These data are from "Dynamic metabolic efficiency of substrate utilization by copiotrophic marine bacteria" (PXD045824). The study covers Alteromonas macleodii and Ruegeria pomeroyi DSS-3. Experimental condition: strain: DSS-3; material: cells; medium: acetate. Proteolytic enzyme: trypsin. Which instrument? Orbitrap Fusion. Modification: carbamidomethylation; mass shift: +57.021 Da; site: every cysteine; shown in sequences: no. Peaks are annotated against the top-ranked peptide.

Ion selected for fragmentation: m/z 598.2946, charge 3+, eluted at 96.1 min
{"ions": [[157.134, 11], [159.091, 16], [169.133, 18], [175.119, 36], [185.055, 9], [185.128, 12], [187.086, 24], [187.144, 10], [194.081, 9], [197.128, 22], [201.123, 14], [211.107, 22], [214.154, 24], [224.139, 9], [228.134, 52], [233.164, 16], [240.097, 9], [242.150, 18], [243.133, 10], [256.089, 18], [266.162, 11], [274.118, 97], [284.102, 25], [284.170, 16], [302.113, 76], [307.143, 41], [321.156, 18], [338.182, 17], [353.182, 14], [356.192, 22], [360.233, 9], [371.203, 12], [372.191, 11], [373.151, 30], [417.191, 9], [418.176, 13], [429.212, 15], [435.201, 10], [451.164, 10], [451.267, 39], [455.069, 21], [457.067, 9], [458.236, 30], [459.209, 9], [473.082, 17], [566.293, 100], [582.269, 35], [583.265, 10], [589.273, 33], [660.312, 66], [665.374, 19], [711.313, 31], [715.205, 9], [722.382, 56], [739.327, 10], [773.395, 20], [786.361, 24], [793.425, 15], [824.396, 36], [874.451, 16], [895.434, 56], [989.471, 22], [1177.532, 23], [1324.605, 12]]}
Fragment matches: y2 (284.170), y3 (371.203), y4 (458.236), y5 (589.273), y6 (660.312), y7 (773.395), y8 (874.451), y9 (989.471), y11 (1177.532), y12 (1324.605), b2 (228.134), b3 (356.192), y2-H2O (266.162), y8-NH3 2+ (429.212), b2-NH3 (211.107), b3-H2O (338.182), b4-H2O (451.267), int(FGMD) (451.164)
Assignment: VQQLFGMDTIAMSSHK
Conf.: confident
Molecular formula: C77H125N21O24S2
Calculated mass: 1791.8648 Da
Precursor error: -1.6 ppm
Bond coverage: 12 of 15
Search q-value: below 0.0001
Source protein: DUF374 domain-containing protein (SPO0729, Q5LVH2)
Position in protein: 91-106
Organism: Ruegeria pomeroyi
Measured neutral mass: 1791.862 Da
Residues the ladder does not order: V1-Q2, G6-M7, H15-K16